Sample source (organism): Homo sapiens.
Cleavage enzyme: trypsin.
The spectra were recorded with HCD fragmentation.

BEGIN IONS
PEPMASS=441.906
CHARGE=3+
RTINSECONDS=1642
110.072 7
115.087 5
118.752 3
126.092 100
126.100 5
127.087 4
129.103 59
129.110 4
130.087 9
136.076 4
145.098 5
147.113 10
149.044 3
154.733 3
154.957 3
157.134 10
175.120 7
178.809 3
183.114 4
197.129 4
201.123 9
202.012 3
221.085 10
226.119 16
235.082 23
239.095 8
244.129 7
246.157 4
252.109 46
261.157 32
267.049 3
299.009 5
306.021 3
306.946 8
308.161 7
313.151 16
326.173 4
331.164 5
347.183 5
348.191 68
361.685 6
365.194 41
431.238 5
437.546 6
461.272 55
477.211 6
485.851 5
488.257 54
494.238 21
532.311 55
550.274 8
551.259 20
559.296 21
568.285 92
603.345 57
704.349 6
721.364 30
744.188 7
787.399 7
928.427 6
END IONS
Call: NHLEGK(ac)AAISNK
Estimated confidence: almost certain
Modified residues: acetylation on K6
Molecular formula: C56H94N18O19
Monoisotopic mass: 1322.6943 Da
Matched intensity: 65%
Backbone bonds with an ion: 10 of 11
Neutral mass: 1322.696 Da
Residues the ladder does not order: N1-H2
Interpreted peaks: imm(H) = 110.072, imm(K(ac)-NH3) = 126.092, y1-H2O = 129.103, y1-NH3 = 130.087, y1 = 147.113, internal IS-H2O = 183.114, internal IS = 201.123, b2-NH3 = 235.082, y2-NH3 = 244.129, b2 = 252.109, y2 = 261.157, y3-NH3 = 331.164, b3-H2O = 347.183, y3 = 348.191, b3 = 365.194, y4 = 461.272, b4-NH3 = 477.211, b4 = 494.238, y5 = 532.311, b5 = 551.259, y6 = 603.345, b6-NH3 = 704.349, b6 = 721.364